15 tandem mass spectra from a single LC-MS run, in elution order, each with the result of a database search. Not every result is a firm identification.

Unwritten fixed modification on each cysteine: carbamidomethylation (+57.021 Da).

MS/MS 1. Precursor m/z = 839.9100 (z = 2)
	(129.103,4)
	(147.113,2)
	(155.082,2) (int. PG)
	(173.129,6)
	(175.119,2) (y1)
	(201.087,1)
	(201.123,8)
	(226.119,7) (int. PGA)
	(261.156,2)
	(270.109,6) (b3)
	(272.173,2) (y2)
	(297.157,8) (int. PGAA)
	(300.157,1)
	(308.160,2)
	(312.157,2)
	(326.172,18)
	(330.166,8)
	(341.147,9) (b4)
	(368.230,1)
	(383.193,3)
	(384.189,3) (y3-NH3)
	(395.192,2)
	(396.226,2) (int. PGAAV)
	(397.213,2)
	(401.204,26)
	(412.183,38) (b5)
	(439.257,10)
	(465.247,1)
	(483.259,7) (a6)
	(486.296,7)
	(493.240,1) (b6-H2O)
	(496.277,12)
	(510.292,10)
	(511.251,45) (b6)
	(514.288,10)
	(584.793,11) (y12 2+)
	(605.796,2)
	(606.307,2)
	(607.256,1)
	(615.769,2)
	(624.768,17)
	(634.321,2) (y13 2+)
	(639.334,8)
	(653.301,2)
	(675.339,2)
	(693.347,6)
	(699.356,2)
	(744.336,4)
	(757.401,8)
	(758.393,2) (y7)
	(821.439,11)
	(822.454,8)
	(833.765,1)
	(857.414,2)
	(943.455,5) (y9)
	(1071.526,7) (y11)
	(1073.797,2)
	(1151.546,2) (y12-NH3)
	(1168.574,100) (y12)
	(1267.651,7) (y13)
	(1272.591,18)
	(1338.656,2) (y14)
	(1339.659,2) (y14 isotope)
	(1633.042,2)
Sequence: DPGAAVPGAANASAQQ[Deamidated]PR
Confidence: moderate, 70%
Other possibilities: DPGAAVPGAAN[Deamidated]ASAQQPR [very weak, 15%]; DPGAAVPGAANASAQ[Deamidated]QPR [very weak, 10%]
Protein match: Protein-lysine 6-oxidase (LOX, P28300) | Residues: 71-88

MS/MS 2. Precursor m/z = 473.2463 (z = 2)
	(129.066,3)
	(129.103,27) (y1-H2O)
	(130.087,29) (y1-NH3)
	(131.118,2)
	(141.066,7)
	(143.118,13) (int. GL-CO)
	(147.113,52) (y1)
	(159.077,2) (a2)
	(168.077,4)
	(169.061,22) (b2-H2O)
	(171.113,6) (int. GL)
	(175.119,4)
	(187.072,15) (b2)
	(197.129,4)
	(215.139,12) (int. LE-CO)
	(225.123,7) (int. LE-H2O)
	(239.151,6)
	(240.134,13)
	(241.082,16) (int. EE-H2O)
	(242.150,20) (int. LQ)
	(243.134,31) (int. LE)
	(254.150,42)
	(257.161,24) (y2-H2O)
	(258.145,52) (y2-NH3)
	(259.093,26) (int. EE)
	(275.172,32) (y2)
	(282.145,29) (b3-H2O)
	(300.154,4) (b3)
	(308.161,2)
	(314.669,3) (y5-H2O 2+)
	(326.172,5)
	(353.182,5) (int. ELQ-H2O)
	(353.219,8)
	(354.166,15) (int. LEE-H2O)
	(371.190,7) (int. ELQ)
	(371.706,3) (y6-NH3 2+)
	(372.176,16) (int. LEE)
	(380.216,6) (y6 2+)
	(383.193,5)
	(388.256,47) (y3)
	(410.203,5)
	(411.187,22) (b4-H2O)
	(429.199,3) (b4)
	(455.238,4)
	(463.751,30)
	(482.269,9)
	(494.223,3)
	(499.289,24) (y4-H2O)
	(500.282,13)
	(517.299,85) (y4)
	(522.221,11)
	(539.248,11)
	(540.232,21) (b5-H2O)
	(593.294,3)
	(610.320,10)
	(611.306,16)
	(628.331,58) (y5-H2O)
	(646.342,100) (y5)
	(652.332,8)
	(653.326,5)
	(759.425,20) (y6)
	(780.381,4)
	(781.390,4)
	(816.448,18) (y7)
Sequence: Q[Deamidated]GLEELQK
Confidence: very strong, 98%
Modified residues: deamidation on Q1 | Backbone bonds with an ion: 7 of 7 | Protein match: Anthrax toxin receptor 1 (ANTXR1, Q9H6X2) | Residues: 104-111 | Order not fixed by the main ion series: none

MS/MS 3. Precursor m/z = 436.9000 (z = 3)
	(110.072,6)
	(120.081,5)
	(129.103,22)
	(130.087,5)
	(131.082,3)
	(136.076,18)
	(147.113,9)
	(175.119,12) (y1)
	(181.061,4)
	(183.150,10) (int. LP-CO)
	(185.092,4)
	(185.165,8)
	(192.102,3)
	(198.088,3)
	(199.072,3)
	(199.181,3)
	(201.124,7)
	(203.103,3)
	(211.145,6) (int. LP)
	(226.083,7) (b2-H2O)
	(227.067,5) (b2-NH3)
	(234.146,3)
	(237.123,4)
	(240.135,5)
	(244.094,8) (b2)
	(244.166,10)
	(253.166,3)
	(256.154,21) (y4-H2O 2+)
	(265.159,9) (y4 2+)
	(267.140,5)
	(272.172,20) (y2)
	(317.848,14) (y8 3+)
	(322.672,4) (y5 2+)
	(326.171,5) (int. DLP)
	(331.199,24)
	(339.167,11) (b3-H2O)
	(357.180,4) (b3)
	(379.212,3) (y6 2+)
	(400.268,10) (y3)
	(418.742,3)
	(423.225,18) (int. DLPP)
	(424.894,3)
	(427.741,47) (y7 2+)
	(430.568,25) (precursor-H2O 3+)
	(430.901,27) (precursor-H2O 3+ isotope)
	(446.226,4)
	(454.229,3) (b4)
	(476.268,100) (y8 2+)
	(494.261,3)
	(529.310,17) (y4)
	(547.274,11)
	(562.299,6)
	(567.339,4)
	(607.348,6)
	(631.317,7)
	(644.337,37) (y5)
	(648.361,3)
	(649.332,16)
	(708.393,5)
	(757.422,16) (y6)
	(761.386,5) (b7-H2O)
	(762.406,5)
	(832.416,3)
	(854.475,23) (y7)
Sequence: QDLPPLDEKPR via the M+1 peak
Confidence: strong, 90%
Modified residues: none | Backbone bonds with an ion: 9 of 10 | Protein match: Heat shock 70 kDa protein 4L (HSPA4L, O95757) | Residues: 186-196 | Order not fixed by the main ion series: Q1-D2

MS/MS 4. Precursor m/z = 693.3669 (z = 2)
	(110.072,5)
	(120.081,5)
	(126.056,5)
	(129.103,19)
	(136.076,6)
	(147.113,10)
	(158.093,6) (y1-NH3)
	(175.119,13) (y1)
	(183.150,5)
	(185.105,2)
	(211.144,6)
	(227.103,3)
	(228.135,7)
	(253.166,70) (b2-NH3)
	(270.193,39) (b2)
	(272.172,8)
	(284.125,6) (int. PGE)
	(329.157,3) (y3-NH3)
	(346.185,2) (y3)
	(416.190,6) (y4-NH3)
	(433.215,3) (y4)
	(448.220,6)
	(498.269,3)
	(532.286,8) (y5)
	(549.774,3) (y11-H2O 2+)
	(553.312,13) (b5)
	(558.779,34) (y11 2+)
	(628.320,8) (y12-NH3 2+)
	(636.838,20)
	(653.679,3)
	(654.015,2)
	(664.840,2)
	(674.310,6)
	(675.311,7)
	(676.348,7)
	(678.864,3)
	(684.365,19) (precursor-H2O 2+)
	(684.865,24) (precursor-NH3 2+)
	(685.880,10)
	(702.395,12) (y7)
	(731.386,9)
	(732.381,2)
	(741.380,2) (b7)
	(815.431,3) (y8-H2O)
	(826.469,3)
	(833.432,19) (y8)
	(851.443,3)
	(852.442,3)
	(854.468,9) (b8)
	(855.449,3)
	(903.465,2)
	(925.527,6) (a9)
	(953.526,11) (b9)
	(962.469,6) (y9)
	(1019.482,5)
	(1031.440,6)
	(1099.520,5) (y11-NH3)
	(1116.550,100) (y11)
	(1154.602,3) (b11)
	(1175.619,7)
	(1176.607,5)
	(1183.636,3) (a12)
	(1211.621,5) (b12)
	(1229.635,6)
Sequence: LRPGEMGIVSNGR
Confidence: very strong, 99%
Modified residues: none | Backbone bonds with an ion: 10 of 12 | Protein match: UDP-glucose:glycoprotein glucosyltransferase 2 (UGGT2, Q9NYU1) | Residues: 866-878 | Order not fixed by the main ion series: L1-R2, P3-G4

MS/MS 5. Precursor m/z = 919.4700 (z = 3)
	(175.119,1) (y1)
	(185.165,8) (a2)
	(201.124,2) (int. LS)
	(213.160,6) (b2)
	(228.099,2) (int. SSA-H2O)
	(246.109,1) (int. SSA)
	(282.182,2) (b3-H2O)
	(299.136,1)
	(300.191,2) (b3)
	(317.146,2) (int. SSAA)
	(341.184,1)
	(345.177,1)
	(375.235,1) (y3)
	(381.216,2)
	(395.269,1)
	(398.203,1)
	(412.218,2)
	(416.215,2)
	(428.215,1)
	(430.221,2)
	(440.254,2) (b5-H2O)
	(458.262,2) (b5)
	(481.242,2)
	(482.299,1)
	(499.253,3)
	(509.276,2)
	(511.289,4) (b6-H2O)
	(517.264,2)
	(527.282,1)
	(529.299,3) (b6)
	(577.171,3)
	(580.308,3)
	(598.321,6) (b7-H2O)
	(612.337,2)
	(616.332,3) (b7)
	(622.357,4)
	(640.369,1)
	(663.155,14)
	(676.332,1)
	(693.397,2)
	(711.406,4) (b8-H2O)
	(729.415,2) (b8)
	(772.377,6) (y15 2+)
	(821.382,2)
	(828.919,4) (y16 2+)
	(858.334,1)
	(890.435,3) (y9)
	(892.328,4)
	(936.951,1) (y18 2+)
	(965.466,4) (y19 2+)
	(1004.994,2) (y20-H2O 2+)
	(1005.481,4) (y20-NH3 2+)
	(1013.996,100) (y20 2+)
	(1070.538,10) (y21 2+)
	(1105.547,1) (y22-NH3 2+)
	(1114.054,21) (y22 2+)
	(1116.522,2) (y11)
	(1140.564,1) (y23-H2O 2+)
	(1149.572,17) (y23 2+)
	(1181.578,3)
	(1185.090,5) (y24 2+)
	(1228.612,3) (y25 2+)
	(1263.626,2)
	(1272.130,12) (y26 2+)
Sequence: VLSSAASLPGSELPSSRPEGSQGGELSR via the M+1 peak
Confidence: strong, 90%
Modified residues: none | Backbone bonds with an ion: 15 of 27 | Protein match: Protein transport protein Sec16A (SEC16A, O15027) | Residues: 2265-2292 | Order not fixed by the main ion series: V1-L2, S11-E12, P14-R17, P18-E19, G20-E25, L26-S27

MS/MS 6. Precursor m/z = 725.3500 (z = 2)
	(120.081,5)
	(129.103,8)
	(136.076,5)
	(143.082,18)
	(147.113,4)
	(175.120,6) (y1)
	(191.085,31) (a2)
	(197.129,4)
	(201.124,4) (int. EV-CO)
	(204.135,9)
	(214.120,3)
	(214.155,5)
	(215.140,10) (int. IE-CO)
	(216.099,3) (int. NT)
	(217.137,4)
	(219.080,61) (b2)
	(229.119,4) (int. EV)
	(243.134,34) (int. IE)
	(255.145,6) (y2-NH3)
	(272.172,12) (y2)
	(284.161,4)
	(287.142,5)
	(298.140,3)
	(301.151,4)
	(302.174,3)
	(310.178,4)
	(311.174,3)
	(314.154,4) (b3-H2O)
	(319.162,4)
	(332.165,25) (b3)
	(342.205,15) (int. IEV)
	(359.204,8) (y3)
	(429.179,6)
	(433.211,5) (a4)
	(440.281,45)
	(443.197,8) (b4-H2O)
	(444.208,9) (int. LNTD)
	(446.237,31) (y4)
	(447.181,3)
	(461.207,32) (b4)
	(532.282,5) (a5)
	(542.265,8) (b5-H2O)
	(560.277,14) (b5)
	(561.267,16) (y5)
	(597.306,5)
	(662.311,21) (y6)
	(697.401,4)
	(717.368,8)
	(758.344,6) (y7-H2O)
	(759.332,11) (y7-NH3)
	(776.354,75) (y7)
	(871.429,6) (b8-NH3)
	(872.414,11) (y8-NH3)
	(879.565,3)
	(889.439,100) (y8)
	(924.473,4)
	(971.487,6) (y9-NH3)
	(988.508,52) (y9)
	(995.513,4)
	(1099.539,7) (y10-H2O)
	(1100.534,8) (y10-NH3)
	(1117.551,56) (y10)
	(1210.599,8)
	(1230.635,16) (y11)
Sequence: SMIEVLNTDSSPR via the M+1 peak
Confidence: strong, 90%
Modified residues: none | Backbone bonds with an ion: 11 of 12 | Protein match: Tetratricopeptide repeat protein 13 (TTC13, Q8NBP0) | Residues: 843-855 | Order not fixed by the main ion series: S1-M2

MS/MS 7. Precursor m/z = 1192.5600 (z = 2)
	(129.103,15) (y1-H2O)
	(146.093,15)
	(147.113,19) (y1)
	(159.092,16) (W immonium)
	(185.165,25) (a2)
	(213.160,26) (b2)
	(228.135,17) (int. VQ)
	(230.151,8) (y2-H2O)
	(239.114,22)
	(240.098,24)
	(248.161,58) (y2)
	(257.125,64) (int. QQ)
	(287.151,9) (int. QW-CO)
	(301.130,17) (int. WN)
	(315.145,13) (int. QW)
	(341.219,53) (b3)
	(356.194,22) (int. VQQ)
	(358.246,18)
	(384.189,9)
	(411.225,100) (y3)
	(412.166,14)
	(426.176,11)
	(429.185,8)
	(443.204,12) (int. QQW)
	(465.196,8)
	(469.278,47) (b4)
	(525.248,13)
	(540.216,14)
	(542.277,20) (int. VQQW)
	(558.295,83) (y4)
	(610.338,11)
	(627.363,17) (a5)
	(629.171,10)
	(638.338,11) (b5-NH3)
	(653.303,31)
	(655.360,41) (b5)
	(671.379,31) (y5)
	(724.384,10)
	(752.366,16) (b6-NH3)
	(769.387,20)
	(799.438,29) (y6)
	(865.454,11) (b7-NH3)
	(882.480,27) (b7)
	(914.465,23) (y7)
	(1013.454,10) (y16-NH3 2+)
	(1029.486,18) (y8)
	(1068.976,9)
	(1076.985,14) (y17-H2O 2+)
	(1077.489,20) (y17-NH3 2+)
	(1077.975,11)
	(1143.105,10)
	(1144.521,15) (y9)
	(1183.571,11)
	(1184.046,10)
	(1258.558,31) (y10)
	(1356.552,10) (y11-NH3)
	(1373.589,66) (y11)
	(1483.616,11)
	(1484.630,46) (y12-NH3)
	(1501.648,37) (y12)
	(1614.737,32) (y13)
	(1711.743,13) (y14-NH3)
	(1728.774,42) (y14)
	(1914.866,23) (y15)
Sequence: IVQQWNLQDNDDDQLFYTK via the M+1 peak
Confidence: strong, 90%
Modified residues: none | Backbone bonds with an ion: 17 of 18 | Protein match: Procollagen-lysine,2-oxoglutarate 5-dioxygenase 2 (PLOD2, O00469) | Residues: 179-197 | Order not fixed by the main ion series: I1-V2

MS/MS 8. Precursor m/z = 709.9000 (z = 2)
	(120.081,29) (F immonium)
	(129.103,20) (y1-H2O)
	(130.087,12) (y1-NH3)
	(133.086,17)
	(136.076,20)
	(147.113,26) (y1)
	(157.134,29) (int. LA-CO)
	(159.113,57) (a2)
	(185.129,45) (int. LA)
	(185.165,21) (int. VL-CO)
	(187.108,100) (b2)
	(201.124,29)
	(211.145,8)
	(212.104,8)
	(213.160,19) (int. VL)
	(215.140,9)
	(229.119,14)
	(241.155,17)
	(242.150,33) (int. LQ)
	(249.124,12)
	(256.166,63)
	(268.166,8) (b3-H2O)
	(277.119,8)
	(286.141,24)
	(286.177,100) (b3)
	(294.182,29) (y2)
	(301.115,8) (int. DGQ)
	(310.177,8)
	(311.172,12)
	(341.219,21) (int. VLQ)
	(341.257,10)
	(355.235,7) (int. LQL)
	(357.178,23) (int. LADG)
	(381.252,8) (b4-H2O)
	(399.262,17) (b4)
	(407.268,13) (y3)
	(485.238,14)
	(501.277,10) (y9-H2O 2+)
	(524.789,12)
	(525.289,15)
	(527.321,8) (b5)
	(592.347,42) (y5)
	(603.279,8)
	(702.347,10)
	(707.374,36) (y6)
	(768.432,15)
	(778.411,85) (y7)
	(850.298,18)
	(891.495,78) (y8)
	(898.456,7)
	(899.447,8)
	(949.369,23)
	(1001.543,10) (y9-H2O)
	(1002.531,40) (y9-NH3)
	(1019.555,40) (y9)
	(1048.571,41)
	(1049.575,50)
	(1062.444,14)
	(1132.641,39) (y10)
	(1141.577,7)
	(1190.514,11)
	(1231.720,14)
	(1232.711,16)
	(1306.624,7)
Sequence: SVVLQLADGQIFK via the M+1 peak
Confidence: strong, 90%
Modified residues: none | Backbone bonds with an ion: 10 of 12 | Protein match: Elongator complex protein 1 (ELP1, O95163) | Residues: 568-580 | Order not fixed by the main ion series: S1-V2, G9-Q10

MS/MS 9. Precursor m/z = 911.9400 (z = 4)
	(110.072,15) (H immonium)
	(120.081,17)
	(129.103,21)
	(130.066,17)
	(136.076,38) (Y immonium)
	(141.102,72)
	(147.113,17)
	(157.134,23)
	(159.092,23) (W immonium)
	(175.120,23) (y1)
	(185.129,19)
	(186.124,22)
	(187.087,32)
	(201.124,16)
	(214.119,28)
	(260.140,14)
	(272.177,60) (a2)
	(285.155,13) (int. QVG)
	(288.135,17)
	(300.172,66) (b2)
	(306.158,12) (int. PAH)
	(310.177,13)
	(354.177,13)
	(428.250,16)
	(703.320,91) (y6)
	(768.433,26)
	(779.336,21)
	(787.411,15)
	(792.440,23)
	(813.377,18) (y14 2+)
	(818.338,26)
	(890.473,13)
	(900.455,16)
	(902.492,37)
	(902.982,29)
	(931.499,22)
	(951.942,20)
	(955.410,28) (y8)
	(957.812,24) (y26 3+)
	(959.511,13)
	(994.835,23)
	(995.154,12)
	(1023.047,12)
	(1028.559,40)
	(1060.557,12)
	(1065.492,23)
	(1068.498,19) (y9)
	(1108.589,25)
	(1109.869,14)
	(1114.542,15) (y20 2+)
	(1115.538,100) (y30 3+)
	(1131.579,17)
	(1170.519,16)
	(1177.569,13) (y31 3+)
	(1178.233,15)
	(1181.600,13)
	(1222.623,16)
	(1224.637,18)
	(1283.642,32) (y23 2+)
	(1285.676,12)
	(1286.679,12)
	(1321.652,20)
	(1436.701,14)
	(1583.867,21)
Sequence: LWSEEQPAHPLQVGAVYLGEEELLHDPMGQDR via the M+1 peak
Confidence: moderate, 80%
Other possibilities: LWSEEQ[Deamidated]PAHPLQVGAVYLGEEELLHDPMGQDR [very weak, 5%]; another sequence or form [very weak, 15%]
Protein match: Thioredoxin domain-containing protein 15 (TXNDC15, Q96J42) | Residues: 42-73

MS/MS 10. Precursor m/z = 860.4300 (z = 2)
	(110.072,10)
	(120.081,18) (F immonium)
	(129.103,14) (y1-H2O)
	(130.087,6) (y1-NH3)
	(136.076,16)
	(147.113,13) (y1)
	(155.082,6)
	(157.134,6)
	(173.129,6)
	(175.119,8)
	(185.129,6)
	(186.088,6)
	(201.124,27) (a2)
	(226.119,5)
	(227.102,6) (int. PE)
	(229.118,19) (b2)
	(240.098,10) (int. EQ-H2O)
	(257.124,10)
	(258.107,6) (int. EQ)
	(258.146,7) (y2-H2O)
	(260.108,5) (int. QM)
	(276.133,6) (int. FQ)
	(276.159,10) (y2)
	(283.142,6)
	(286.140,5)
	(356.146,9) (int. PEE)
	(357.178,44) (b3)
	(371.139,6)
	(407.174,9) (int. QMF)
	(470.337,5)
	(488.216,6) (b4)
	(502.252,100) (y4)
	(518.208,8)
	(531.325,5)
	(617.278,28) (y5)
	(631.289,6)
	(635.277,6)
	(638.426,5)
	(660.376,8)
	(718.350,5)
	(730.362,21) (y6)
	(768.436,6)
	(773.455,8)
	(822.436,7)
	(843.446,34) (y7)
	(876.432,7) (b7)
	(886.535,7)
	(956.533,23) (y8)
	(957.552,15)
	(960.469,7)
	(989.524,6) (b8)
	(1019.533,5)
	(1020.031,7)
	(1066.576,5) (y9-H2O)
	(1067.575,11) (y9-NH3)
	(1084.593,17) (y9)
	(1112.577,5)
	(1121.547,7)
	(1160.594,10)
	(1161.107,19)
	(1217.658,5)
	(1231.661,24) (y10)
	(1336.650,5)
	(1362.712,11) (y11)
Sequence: VEQMFQILLDPEEK via the M+1 peak
Confidence: strong, 90%
Modified residues: none | Backbone bonds with an ion: 11 of 13 | Protein match: Protein unc-45 homolog A (UNC45A, Q9H3U1) | Residues: 153-166 | Order not fixed by the main ion series: V1-E2, P11-E12

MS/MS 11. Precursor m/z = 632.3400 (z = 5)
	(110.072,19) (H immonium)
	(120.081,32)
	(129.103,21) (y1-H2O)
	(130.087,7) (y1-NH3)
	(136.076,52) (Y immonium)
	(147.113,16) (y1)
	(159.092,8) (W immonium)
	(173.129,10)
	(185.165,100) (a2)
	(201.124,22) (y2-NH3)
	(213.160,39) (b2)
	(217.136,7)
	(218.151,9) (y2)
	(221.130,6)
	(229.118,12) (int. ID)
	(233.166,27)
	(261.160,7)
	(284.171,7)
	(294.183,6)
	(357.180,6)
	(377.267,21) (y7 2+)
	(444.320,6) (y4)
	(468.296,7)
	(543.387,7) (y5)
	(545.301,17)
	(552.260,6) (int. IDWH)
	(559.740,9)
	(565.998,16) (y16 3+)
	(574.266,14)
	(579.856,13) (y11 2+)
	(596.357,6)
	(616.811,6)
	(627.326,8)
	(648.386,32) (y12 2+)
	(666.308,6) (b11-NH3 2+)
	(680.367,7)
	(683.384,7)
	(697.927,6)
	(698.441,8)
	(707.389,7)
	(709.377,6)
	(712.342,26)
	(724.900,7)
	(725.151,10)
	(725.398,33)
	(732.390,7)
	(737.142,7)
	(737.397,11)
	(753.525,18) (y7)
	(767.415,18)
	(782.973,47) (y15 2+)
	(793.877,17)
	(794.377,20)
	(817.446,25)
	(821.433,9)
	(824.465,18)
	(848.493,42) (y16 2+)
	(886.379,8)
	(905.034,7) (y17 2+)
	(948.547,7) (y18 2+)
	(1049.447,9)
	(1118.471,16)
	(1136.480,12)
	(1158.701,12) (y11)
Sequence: LVIDWHNYGYSIMGLVHGPNHPLVLLAK via the M+1 peak
Confidence: moderate, 65%
Other possibilities: LVIDWHN[Deamidated]YGYSIMGLVHGPNHPLVLLAK [very weak, 25%]
Protein match: Chitobiosyldiphosphodolichol beta-mannosyltransferase (ALG1, Q9BT22) | Residues: 152-179

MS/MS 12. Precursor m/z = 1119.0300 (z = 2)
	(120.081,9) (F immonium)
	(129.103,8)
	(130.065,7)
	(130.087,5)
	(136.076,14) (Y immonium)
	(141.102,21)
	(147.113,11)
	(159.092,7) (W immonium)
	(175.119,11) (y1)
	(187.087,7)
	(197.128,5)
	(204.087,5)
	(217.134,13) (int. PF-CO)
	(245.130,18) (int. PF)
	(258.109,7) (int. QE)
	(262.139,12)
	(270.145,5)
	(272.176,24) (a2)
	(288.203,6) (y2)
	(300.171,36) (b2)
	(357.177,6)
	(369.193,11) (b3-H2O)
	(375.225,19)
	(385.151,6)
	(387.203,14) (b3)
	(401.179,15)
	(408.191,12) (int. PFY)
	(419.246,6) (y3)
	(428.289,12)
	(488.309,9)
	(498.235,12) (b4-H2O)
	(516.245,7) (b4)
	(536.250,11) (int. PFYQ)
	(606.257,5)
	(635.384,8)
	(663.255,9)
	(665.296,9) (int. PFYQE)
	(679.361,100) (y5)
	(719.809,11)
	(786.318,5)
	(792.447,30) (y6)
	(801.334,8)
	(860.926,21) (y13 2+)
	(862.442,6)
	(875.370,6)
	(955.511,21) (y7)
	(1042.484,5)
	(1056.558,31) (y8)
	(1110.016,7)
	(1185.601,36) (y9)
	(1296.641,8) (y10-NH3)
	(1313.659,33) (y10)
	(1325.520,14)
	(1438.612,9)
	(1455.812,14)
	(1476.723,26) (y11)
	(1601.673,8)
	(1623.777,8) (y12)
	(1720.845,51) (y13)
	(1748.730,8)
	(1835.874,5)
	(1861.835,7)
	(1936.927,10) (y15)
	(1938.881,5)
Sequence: IWSEPFYQETYLPYMIR via the M+1 peak
Confidence: strong, 90%
Modified residues: none | Backbone bonds with an ion: 14 of 16 | Protein match: DNA-dependent protein kinase catalytic subunit (PRKDC, P78527) | Residues: 3030-3046 | Order not fixed by the main ion series: I1-W2, P13-Y14

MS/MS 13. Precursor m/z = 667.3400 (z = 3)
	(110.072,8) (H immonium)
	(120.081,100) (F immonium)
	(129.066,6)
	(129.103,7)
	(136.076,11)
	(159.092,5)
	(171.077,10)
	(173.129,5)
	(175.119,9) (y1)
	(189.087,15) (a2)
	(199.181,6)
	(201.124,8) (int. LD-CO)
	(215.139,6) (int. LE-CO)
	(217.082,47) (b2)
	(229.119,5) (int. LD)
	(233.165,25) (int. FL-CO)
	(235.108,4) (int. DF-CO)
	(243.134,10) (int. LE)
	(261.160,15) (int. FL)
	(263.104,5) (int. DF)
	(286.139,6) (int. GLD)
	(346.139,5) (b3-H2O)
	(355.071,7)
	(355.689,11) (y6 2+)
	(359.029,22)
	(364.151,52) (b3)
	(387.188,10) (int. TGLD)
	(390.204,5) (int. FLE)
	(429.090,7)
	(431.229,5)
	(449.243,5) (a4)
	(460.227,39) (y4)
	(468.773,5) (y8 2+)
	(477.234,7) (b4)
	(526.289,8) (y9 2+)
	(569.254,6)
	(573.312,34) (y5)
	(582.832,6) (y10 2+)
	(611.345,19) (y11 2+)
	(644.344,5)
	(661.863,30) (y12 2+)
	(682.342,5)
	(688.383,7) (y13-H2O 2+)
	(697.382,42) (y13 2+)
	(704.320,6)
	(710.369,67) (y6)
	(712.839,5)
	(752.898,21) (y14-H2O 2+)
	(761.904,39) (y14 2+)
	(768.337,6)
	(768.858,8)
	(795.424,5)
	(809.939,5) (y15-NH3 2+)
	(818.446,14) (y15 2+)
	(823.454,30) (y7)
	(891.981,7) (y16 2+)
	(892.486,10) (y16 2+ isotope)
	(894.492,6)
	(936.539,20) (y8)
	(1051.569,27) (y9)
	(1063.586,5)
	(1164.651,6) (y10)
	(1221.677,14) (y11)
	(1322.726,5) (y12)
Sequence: TDFLEATGLDLLHLGNNR via the M+1 peak
Confidence: strong, 90%
Modified residues: none | Backbone bonds with an ion: 14 of 17 | Protein match: SLIT and NTRK-like protein 5 (SLITRK5, O94991) | Residues: 427-444 | Order not fixed by the main ion series: T1-D2, G15-N17

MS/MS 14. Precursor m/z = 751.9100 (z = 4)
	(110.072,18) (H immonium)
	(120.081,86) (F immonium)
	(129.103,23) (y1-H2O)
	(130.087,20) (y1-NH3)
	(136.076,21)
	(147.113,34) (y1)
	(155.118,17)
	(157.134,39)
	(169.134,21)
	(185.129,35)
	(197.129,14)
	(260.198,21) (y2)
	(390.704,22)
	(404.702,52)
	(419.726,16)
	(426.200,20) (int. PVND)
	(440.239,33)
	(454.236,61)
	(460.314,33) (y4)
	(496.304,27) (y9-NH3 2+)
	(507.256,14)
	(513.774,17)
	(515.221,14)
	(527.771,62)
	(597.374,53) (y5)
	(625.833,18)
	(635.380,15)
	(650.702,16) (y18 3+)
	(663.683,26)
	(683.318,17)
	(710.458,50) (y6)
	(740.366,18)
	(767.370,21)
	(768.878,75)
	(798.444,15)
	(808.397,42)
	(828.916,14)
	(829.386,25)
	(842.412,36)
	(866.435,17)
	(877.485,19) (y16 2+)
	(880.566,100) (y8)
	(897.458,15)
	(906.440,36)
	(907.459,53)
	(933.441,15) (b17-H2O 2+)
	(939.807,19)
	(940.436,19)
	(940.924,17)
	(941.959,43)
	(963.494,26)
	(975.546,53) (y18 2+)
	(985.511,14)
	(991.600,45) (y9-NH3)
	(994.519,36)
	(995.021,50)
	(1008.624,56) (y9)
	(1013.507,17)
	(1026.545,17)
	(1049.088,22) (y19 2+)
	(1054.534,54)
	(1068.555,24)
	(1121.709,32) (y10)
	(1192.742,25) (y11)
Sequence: [Acetyl]-IADSKDHVFPVNDGFQALQGIIHSILK
Confidence: moderate, 80%
Other possibilities: IADSK[Acetyl]DHVFPVNDGFQALQGIIHSILK [very weak, 5%]
Protein match: Anthrax toxin receptor 1 (ANTXR1, Q9H6X2) | Residues: 191-217

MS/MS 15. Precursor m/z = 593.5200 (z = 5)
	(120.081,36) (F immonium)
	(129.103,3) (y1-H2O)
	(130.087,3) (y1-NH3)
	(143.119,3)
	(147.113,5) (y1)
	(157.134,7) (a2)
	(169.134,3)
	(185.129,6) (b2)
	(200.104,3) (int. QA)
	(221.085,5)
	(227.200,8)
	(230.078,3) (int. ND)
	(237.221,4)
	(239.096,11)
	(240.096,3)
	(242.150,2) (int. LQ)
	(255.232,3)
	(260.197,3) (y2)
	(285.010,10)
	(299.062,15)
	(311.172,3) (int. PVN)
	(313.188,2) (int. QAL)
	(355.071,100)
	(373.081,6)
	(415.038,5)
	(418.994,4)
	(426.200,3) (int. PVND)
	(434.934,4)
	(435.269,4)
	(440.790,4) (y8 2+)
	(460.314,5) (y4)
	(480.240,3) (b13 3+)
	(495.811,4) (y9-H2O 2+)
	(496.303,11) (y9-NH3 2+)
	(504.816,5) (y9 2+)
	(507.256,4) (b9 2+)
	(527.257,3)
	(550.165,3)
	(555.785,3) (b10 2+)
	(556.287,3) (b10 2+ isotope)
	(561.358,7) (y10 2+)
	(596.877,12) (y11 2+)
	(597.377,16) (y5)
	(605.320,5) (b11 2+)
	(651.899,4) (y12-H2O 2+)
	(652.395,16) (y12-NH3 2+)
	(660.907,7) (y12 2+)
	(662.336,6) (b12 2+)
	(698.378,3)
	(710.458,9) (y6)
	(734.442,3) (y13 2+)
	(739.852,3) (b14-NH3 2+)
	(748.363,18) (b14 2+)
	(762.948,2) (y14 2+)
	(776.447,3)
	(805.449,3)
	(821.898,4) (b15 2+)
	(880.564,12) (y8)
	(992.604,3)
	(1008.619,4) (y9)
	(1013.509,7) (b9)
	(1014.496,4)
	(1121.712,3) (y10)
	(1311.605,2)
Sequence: IADSKDHVFPVNDGFQALQGIIHSILK via the M+1 peak
Confidence: strong, 90%
Modified residues: none | Backbone bonds with an ion: 17 of 26 | Protein match: Anthrax toxin receptor 1 (ANTXR1, Q9H6X2) | Residues: 191-217 | Order not fixed by the main ion series: I1-A2, D3-F9, G20-I21, S24-I25

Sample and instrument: The biological material was derived from Homo sapiens. Proteolysis was carried out with trypsin. Fragmentation | HCD.